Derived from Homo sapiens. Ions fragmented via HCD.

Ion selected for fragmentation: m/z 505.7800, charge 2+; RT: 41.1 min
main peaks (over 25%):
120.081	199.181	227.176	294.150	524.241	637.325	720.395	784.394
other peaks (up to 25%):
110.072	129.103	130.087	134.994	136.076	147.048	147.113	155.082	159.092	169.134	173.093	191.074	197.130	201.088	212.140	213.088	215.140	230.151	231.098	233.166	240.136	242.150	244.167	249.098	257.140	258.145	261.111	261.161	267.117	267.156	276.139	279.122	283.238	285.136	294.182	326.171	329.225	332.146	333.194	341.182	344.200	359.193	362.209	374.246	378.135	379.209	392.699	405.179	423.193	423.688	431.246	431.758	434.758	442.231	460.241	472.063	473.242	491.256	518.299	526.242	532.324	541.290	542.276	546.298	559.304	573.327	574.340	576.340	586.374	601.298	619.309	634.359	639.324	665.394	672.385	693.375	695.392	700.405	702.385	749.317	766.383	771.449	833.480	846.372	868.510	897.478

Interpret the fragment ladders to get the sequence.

Precursor at m/z 505.7800 and 2+, hence neutral mass 1009.545 Da.

y series read C-terminus first; origin at water plus a proton (19.018):
y1 147.113: +128.095 = K
y2 294.150: +147.037 = M(+15.99)
y3 423.193: +129.043 = E
y4 524.241: +101.048 = T
y5 637.325: +113.084 = L/I
y6 784.394: +147.069 = F
y7 897.478: +113.084 = L/I
Step from the final y ion to the whole peptide (MH+): 113.07 = L/I

The b ladder begins at 1.007 (a proton) and is read from the N-terminus:
b2 227.176: +226.169 = maybe L/I + L/I
b3 374.246: +147.070 = F

Matched to ILFITEM[Oxidation]K, 1009.552 Da calc. These steps cannot tell L from I.

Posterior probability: 90%
Fragment ions:
| m/z | ion |
|---|---|
| 120.081 | imm(F) |
| 129.103 | y(1)-H2O |
| 130.087 | y(1)-NH3 |
| 147.113 | y(1) |
| 197.130 | internal-IT-H2O |
| 199.181 | a(2) |
| 213.088 | internal-TE-H2O |
| 215.140 | internal-IT |
| 227.176 | b(2) |
| 230.151 | y(2)-CH4SO |
| 231.098 | internal-TE |
| 233.166 | internal-LF-CO |
| 261.161 | internal-LF |
| 276.139 | y(2)-H2O |
| 294.150 | y(2) |
| 344.200 | internal-FIT-H2O |
| 359.193 | y(3)-CH4SO |
| 362.209 | internal-FIT |
| 374.246 | b(3) |
| 378.135 | internal-TEM[Oxidation] |
| 392.699 | y(6)²⁺ |
| 405.179 | y(3)-H2O |
| 423.193 | y(3) |
| 460.241 | y(4)-CH4SO |
| 491.256 | internal-FITE |
| 524.241 | y(4) |
| 573.327 | y(5)-CH4SO |
| 619.309 | y(5)-H2O |
| 637.325 | y(5) |
| 720.395 | y(6)-CH4SO |
| 766.383 | y(6)-H2O |
| 784.394 | y(6) |
| 833.480 | y(7)-CH4SO |
| 897.478 | y(7) |